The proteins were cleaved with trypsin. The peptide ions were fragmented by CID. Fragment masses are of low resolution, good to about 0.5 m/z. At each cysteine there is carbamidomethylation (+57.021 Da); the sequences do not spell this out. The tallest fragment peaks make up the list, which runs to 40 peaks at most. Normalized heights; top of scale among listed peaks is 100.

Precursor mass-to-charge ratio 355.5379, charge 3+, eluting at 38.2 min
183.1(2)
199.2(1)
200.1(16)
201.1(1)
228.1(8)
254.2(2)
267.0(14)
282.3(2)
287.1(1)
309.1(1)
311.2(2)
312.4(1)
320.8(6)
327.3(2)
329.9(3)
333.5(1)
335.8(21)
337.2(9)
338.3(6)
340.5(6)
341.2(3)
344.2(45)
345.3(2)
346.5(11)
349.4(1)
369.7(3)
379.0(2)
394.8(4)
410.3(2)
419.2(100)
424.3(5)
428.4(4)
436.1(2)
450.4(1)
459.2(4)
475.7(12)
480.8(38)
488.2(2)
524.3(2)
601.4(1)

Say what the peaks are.
488.2 = y4; 369.7 = y6(2+); 419.2 = y7(2+); 475.7 = y8(2+); 228.1 = b2; 200.1 = a2

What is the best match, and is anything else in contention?
1. NIVHIGHFK: highly likely